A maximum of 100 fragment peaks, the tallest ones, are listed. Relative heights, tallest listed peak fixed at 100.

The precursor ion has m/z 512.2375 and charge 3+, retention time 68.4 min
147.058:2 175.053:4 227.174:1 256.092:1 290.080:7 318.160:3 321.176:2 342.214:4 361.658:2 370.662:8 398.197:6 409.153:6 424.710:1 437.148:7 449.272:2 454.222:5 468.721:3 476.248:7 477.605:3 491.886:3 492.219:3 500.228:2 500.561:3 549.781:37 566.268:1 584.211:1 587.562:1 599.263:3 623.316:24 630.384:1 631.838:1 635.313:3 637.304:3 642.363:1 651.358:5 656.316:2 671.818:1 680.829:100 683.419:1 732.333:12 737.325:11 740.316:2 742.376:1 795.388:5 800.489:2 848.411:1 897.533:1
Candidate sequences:
1. ACDFFRPVYDSSK | 99%
Molecular formula: C69H99N17O21S; Calculated monoisotopic mass: 1533.6922 Da; Error: -1.0 ppm; Matched intensity: 80%; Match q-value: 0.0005; Observed mass: 1533.691 Da
Peaks accounted for:
y_11++: 680.83
y_9++: 549.78
y_10++: 623.32
y_12++: 732.33
b_6++: 370.66
b_4: 437.15
b_3: 290.08
y_8++: 476.25
y_7++: 398.20
a_4: 409.15
y_11+++: 454.22
y_7: 795.39
b_2: 175.05
b_8++: 468.72
y_5: 599.26
a_2: 147.06
b_6: 740.32
y_3: 321.18
b_6-H2O++: 361.66
b_5: 584.21
y_11-H2O++: 671.82
int. DFFR: 566.27

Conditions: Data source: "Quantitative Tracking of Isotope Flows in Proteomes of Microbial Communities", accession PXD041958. Sample conditions: organism: acid mine drainage microbial community; material: biofilm; time: time point 0; setting: laboratory bioreactor, 40 °C, aerobic. The enzyme used for digestion was trypsin. Mass spectrometer: LTQ Orbitrap Velos. Fragmentation method: CID.